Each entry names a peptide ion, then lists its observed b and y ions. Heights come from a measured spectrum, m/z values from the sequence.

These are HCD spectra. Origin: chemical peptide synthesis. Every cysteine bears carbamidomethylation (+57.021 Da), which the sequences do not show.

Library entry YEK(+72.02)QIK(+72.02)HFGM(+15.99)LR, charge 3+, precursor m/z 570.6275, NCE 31
175.119=100 "y1"
288.203=11 "y2"
293.113=53 "b2"
388.697=42 "y6++"
435.238=6 "y3"
488.755=38 "y7++"
492.260=61 "y4"
493.229=43 "b3"
536.277=7 "b7++"
545.297=37 "y8++"
609.327=31 "y9++"
621.288=10 "b4"
638.322=1 "b9++"
639.328=29 "y5"
709.385=98 "y10++"
711.840=5 "b10++"
734.372=26 "b5"
768.382=12 "b11++"
773.906=64 "y11++"
776.387=53 "y6"
934.488=4 "b6"
976.503=27 "y7"
1071.547=1 "b7"
1089.587=6 "y8"
1217.646=2 "y9"
1422.672=2 "b10"

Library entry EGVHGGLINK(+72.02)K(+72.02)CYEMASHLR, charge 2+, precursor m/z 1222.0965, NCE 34
175.119=56 "y1"
187.071=15 "b2"
288.203=30 "y2"
423.199=70 "b4"
425.262=35 "y3"
480.220=44 "b5"
512.294=42 "y4"
537.242=75 "b6"
583.331=45 "y5"
650.326=100 "b7"
714.372=72 "y6"
763.410=50 "b8"
843.414=43 "y7"
877.453=30 "b9"
1006.477=53 "y8"
1077.569=21 "b10"
1157.575=6 "y19++"
1277.685=15 "b11"
1963.973=11 "y15"
2020.994=27 "y16"

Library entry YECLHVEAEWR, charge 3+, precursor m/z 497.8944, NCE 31
175.119=100 "y1"
293.113=19 "b2"
345.664=3 "y5++"
352.147=14 "b5++"
361.198=49 "y2"
395.198=15 "y6++"
463.728=36 "y7++"
466.203=12 "b7++"
561.278=27 "y4"
600.285=90 "y9++"
659.282=1 "b10++"
664.806=41 "y10++"
690.321=77 "y5"
703.287=34 "b5"
789.389=45 "y6"
926.448=18 "y7"
931.398=4 "b7"
1039.532=5 "y8"

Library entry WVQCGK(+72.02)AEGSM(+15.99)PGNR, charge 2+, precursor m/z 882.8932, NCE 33
175.119=21 "y1"
286.155=48 "b2"
414.214=31 "b3"
443.236=100 "y4"
590.271=14 "y5"
631.266=14 "b5"
677.304=17 "y6"
734.325=62 "y7"
863.368=38 "y8"
934.405=100 "y9"
1191.542=37 "y11"

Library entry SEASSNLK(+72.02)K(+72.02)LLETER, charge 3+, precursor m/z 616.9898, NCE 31
175.119=79 "y1"
203.108=2 "y3++"
217.082=52 "b2"
288.119=25 "b3"
304.162=14 "y2"
324.172=2 "y5++"
375.151=2 "b4"
405.209=45 "y3"
445.217=3 "b8++"
462.183=5 "b5"
480.772=6 "y7++"
534.252=63 "y4"
545.275=12 "b9++"
576.226=4 "b6"
580.830=10 "y8++"
601.817=2 "b10++"
647.336=100 "y5"
689.310=28 "b7"
760.420=76 "y6"
773.404=16 "b13++"
781.425=1 "y12++"
889.426=14 "b8"
960.536=66 "y7"
1089.542=11 "b9"
1160.652=15 "y8"
1202.626=1 "b10"

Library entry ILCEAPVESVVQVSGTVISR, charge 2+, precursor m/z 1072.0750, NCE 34
175.119=51 "y1"
227.175=16 "b2"
262.151=9 "y2"
387.206=19 "b3"
632.373=13 "y6"
684.339=9 "b6"
719.405=28 "y7"
818.473=16 "y8"
946.532=25 "y9"
1015.533=100 "y19++"
1045.600=28 "y10"
1144.668=9 "y11"
1231.700=22 "y12"
1360.743=10 "y13"
1459.812=15 "y14"
1556.864=73 "y15"

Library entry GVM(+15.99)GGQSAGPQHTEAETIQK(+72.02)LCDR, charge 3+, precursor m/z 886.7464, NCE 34
157.097=73 "b2"
175.119=100 "y1"
290.146=11 "y2"
304.133=44 "b3"
361.154=11 "b4"
418.175=9 "b5"
977.968=20 "y16++"
1004.519=33 "y7"
1048.489=15 "b20++"
1149.543=17 "y20++"
1178.053=22 "y21++"

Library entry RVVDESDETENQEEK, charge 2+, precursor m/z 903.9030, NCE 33
147.113=53 "y1"
276.155=50 "y2"
405.198=31 "y3"
470.272=100 "b4"
801.374=63 "b7"
930.416=59 "b8"

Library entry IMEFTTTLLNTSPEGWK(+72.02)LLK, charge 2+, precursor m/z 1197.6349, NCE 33
147.113=30 "y1"
245.132=46 "b2"
260.197=21 "y2"
373.281=23 "y3"
374.174=36 "b3"
573.397=73 "y4"
759.476=17 "y5"
816.498=36 "y6"
1042.593=100 "y8"
1129.625=59 "y9"
1230.673=33 "y10"
1344.716=44 "y11"
1457.800=34 "y12"
1570.884=19 "y13"
1578.772=13 "b14"

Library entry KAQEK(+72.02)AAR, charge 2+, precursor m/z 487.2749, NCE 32
175.119=99 "y1"
200.139=10 "b2"
229.124=10 "b4++"
246.156=55 "y2"
259.158=18 "y4++"
317.193=90 "y3"
328.198=6 "b3"
329.182=1 "b5++"
387.709=1 "y6++"
423.227=2 "y7++"
517.309=100 "y4"
646.352=8 "y5"
657.357=6 "b5"
728.394=12 "b6"
774.410=12 "y6"
799.431=5 "b7"

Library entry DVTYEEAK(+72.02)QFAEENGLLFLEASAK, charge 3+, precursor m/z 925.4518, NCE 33
147.113=57 "y1"
215.103=63 "b2"
218.150=15 "y2"
305.182=33 "y3"
316.150=56 "b3"
376.219=34 "y4"
505.262=51 "y5"
608.256=16 "b5"
618.346=43 "y6"
737.299=17 "b6"
765.414=91 "y7"
808.336=16 "b7"
878.498=100 "y8"
892.386=12 "b15++"
991.582=23 "y9"
1008.452=12 "b8"
1019.528=57 "y18++"
1048.604=34 "y10"
1136.511=12 "b9"
1162.647=34 "y11"
1283.579=17 "b10"
1291.689=20 "y12"
1420.732=25 "y13"
1491.769=24 "y14"